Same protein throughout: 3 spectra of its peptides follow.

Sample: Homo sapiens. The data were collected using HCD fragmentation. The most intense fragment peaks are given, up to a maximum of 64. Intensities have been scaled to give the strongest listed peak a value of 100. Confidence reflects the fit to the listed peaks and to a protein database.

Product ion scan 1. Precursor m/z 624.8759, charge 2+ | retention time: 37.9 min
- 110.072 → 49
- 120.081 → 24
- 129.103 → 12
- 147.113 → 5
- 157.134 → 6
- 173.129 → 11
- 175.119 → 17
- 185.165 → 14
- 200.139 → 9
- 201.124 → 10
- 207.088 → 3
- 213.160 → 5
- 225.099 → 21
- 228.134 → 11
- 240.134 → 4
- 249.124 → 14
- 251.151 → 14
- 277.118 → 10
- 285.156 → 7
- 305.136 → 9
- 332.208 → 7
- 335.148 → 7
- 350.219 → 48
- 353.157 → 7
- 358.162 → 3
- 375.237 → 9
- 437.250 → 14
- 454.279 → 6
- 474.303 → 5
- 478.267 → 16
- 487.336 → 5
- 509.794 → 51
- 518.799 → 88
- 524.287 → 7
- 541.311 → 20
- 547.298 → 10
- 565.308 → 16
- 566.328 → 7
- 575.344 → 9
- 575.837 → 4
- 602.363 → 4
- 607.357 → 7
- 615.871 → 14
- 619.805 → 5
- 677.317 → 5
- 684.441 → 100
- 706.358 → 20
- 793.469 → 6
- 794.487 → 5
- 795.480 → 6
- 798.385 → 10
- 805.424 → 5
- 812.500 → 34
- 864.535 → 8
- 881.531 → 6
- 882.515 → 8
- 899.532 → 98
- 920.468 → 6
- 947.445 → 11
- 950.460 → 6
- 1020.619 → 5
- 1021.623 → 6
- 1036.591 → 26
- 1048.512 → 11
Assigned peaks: 175.119 [y1] | 375.237 [y3] | 474.303 [y4] | 684.441 [y6] | 812.500 [y7] | 899.532 [y8] | 1036.591 [y9] | 518.799 [y9 2+] | 575.344 [y10 2+] | 213.160 [b2] | 350.219 [b3] | 437.250 [b4] | 565.308 [b5] | 794.487 [y7-H2O] | 795.480 [y7-NH3] | 509.794 [y9-H2O 2+] | 332.208 [b3-H2O] | 547.298 [b5-H2O] | 185.165 [a2] | 615.871 [prec-H2O 2+] | 173.129 [int. SI-CO] | 201.124 [int. SI] | 207.088 [int. HS-H2O] | 225.099 [int. HS] | 251.151 [int. LH] | 335.148 [int. HSQ-H2O] | 353.157 [int. HSQ] | 110.072 [imm(H)]
Plausible peptides: {"VLHSQPIVSIR": "confident, 99%"}

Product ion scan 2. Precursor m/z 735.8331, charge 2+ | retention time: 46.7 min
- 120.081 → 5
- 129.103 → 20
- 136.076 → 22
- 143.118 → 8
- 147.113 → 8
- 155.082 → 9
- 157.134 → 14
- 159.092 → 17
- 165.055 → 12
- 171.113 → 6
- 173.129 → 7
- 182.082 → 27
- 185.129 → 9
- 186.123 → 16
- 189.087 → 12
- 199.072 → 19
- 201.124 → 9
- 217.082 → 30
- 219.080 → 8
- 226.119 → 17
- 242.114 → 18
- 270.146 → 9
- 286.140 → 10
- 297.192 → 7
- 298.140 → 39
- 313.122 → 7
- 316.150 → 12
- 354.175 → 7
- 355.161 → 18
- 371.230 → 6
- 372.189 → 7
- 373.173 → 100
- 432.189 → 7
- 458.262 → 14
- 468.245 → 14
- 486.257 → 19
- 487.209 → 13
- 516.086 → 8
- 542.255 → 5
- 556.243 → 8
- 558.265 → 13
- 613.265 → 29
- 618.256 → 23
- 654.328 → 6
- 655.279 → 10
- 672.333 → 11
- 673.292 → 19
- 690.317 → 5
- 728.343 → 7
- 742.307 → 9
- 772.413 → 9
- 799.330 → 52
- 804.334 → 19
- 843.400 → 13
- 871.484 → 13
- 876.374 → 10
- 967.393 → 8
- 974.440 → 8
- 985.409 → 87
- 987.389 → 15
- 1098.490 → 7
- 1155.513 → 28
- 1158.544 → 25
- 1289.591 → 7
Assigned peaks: 182.082 [y1] | 313.122 [y2] | 556.243 [y4] | 613.265 [y5] | 742.307 [y6] | 799.330 [y7] | 985.409 [y8] | 1098.490 [y9] | 1155.513 [y10] | 217.082 [b2] | 316.150 [b3] | 373.173 [b4] | 486.257 [b5] | 672.333 [b6] | 1158.544 [b11] | 1289.591 [b12] | 967.393 [y8-H2O] | 199.072 [b2-H2O] | 298.140 [b3-H2O] | 355.161 [b4-H2O] | 468.245 [b5-H2O] | 654.328 [b6-H2O] | 189.087 [a2] | 458.262 [a5] | 143.118 [int. GI-CO] | 171.113 [int. GI] | 173.129 [int. TV-CO] | 186.123 [int. GK] | 201.124 [int. TV] | 371.230 [int. TVGI] | 372.189 [int. GEGK] | 432.189 [int. GKDM] | 136.076 [imm(Y)] | 159.092 [imm(W)]
Plausible peptides: {"DTVGIWGEGKDMY": "confident, 99%"}

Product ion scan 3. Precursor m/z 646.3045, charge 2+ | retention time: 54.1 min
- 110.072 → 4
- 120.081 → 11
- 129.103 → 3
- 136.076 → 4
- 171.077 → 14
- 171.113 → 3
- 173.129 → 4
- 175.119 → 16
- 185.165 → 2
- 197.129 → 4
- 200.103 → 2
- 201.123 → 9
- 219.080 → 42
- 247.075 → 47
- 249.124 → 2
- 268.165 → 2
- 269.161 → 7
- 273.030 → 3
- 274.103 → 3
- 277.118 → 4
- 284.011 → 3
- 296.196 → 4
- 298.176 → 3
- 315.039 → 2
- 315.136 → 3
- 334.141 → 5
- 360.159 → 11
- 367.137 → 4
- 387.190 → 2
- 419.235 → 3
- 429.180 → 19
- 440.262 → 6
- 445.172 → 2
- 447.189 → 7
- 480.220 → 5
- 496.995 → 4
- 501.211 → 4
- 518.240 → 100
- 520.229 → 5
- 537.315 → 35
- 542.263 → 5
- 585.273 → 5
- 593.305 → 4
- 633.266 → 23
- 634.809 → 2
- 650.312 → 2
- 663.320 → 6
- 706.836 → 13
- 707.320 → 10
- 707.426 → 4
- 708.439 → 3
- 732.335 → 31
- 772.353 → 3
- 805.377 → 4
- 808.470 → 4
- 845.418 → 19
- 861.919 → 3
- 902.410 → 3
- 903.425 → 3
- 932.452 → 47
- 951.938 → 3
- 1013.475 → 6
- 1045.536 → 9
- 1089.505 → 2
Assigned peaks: 175.119 [y1] | 518.240 [y4] | 633.266 [y5] | 732.335 [y6] | 845.418 [y7] | 932.452 [y8] | 1045.536 [y9] | 247.075 [b2] | 360.159 [b3] | 447.189 [b4] | 501.211 [y4-NH3] | 429.180 [b4-H2O] | 542.263 [b5-H2O] | 219.080 [a2] | 173.129 [int. LS-CO] | 201.123 [int. LS]
Plausible peptides: {"DMLSLVDPMDR": "confident, 99%"}

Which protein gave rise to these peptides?
Amyloid beta precursor protein binding family B member 2 (APBB2, Q92870).

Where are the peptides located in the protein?
DTVGIWGEGKDMY (459-471), DMLSLVDPMDR (477-487), VLHSQPIVSIR (489-499).

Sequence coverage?
They cover 35 of 758 residues (5%).